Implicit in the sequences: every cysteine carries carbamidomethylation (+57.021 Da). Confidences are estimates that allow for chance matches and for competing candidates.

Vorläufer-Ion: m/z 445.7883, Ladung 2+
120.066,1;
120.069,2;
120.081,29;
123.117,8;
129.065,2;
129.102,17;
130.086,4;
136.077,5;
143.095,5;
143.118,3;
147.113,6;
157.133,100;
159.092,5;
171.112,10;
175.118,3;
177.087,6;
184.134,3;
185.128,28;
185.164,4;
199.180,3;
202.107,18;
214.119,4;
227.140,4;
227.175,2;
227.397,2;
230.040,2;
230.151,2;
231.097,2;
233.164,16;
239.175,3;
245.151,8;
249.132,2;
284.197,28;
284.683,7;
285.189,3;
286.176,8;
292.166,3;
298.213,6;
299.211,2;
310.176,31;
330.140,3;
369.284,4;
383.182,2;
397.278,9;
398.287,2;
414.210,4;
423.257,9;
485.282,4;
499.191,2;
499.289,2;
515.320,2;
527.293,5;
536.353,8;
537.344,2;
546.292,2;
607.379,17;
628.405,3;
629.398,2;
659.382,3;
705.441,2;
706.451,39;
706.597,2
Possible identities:
  AIVALIYK | 0.99
Theoretical neutral mass: 889.5637 Da
Precursor mass error: -1.8 ppm
Intensity explained: 61%
Backbone bonds with an ion: 5 of 7
Measured neutral mass: 889.562 Da
Stretches of unproven order: A1-I2, A4-L5
Fragment assignments: 129.102 -> y1-H2O, 130.086 -> y1-NH3, 136.077 -> Imm-Y, 143.118 -> VA-CO internal, 147.113 -> y1, 157.133 -> a2, 171.112 -> VA internal, 185.128 -> b2, 199.180 -> LI-CO internal, 227.175 -> LI internal, 284.197 -> b3, 292.166 -> y2-H2O, 298.213 -> ALI internal, 310.176 -> y2, 397.278 -> IVAL internal, 423.257 -> y3, 607.379 -> y5, 706.451 -> y6

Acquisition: The study's record names Escherichia coli and Saccharomyces cerevisiae. The sample: material: recombinant Trx-Pol32 RBM (aa 248-264) fusion protein expressed in E. coli; treatment: in vitro kinase reaction with TAP-tagged Cka2. Peptides were generated by digestion with trypsin. Recorded with HCD fragmentation (instrument: Orbitrap Exploris 480).